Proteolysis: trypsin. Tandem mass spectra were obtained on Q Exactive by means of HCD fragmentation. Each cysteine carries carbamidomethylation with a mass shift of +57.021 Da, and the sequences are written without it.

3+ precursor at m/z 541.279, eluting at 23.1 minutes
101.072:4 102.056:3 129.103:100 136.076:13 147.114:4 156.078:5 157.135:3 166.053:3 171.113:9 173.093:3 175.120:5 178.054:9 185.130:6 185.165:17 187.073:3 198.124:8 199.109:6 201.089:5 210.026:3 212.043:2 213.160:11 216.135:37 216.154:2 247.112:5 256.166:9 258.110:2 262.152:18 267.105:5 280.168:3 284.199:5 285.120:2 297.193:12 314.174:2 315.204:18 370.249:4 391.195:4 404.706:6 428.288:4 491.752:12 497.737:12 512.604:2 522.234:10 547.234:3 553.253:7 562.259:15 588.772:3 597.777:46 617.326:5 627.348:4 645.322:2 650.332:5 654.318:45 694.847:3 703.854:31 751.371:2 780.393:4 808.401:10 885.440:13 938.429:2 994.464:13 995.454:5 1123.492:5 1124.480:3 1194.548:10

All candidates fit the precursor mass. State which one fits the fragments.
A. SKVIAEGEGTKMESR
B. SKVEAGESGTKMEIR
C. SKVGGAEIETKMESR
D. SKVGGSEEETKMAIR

A

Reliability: 99%
Fragment ions:
175.120 → y(1)
262.152 → y(2)
391.195 → y(3)
522.234 → y(4)
650.332 → y(5)
808.401 → y(7)
404.706 → y(7)(2+)
994.464 → y(9)
497.737 → y(9)(2+)
562.259 → y(10)(2+)
1194.548 → y(11)
597.777 → y(11)(2+)
654.318 → y(12)(2+)
703.854 → y(13)(2+)
216.135 → b(2)
315.204 → b(3)
428.288 → b(4)
553.253 → y(10)-18(2+)
588.772 → y(11)-18(2+)
694.847 → y(13)-18(2+)
198.124 → b(2)-18
199.109 → b(2)-17
297.193 → b(3)-18
157.135 → int(IA-28)
173.093 → int(AE-28)
185.130 → int(IA)
185.165 → int(VI-28)
187.073 → int(EG)
201.089 → int(AE)
213.160 → int(VI)
258.110 → int(AEG)
284.199 → int(VIA)
314.174 → int(IAE)
102.056 → E immonium